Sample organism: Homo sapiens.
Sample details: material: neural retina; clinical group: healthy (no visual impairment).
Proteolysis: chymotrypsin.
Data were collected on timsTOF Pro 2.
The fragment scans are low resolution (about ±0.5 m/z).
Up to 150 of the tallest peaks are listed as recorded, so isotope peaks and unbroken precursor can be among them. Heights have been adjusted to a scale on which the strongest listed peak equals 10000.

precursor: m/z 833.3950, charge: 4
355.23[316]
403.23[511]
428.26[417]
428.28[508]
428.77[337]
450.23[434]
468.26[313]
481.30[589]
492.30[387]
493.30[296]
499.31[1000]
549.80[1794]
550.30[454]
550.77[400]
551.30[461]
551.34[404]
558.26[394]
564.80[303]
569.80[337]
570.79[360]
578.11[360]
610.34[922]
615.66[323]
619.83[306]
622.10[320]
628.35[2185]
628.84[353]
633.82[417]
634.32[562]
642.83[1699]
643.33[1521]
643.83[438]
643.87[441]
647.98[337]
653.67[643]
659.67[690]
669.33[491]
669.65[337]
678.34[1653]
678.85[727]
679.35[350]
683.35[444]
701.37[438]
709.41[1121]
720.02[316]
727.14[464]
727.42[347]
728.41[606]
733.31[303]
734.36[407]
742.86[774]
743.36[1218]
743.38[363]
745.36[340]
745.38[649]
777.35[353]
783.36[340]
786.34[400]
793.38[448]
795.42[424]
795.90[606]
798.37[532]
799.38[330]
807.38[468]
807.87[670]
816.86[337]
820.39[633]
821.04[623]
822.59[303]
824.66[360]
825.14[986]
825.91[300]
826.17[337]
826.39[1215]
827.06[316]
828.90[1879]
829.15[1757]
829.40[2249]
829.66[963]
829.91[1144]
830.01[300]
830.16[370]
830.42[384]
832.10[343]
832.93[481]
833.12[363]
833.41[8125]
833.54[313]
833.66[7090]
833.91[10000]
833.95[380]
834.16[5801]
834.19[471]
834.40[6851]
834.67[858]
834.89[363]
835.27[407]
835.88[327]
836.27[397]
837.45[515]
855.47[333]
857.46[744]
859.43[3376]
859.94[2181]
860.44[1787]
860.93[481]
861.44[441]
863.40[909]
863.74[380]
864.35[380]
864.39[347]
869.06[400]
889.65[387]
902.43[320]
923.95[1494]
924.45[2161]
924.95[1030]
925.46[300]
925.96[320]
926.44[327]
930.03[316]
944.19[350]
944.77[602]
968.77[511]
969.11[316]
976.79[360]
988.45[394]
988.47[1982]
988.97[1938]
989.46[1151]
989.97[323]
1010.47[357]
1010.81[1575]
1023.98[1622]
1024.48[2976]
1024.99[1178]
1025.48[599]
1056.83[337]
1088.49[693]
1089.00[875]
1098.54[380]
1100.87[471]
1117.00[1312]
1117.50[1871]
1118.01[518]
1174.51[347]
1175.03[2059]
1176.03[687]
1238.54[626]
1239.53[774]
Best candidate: EKGLAEVQQDGEAEEGATSDGEKKREGVTPW
Assignment confidence: confident, 99%
PTMs: none | Formula: C139H220N40O55 | Theoretical neutral mass: 3329.5648 Da | Precursor mass error: -4.2 ppm | Matched intensity: 21% | Protein match: A-kinase anchor protein 12 (AKAP12, Q02952) | Residues: 580-610 | Order taken from the database: E1-A5, G16-V28, P30-W31
Peak assignments:
859.43 → y16(2+)
1024.48 → y19(2+)
628.35 → b6
1175.03 → y22(2+)
988.47 → y18(2+)
828.90 → precursor-18(4+)
1117.50 → y21(2+)
549.80 → b10(2+)
642.83 → b12(2+)
678.34 → b13(2+)
1010.81 → b29(3+)
923.95 → y17(2+)
826.39 → y7-18 or y23(3+)
499.31 → b5
1088.49 → y20(2+)
1238.54 → y23(2+)
403.23 → y3
807.38 → b15(2+)
1098.54 → b10
727.42 → b7
855.47 → b8